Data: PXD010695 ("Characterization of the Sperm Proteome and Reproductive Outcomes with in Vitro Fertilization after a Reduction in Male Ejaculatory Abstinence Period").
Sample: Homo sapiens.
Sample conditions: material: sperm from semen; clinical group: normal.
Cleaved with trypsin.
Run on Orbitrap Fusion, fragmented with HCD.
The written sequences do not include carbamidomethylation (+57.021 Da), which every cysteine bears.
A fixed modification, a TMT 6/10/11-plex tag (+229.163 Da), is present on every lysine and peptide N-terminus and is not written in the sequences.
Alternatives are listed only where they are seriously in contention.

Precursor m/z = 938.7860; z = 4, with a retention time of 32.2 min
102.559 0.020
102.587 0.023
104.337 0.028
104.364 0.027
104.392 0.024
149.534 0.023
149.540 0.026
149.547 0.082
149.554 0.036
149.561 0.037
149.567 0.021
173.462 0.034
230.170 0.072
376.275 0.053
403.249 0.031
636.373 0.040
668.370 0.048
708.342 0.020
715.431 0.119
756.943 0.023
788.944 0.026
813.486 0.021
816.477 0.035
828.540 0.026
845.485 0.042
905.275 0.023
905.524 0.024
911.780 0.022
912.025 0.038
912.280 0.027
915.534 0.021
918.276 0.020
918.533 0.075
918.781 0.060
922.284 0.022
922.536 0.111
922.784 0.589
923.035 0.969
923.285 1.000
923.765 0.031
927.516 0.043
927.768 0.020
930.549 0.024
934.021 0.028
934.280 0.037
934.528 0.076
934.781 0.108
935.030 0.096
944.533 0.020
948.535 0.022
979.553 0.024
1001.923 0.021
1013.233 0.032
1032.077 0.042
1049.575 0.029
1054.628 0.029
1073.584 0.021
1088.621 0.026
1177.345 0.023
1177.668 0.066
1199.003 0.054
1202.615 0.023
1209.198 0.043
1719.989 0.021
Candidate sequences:
#1 SNM(+15.99)ATLKDQLIYNLLKEEQTPQNK	strong
Calculated mass: 3751.1001 Da
Precursor mass error: +3.9 ppm
Matched intensity: 73%
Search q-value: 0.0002
Protein's organism: Homo sapiens
Observed mass: 3751.115 Da
Order taken from the database: S1-D8, Q9-L10, Y12-K16, P21-N23
Peak labels: [(230.17, "whole tag"), (376.28, "y1"), (403.25, "a2"), (668.37, "b8++"), (715.43, "y4"), (788.94, "b10++"), (816.48, "y5"), (845.49, "b11++"), (922.78, "precursor-CH4SO++++"), (923.04, "precursor-CH4SO++++ M+1"), (923.29, "precursor-CH4SO++++ M+2"), (927.52, "y6-NH3"), (934.28, "precursor-H2O++++"), (934.53, "precursor-NH3++++"), (934.78, "precursor-NH3++++ M+1"), (935.03, "precursor-NH3++++ M+2"), (944.53, "y6"), (979.55, "b19+++"), (1013.23, "b20+++"), (1032.08, "y13++"), (1073.58, "y7"), (1088.62, "y14++"), (1202.62, "y8"), (1209.20, "y16++")]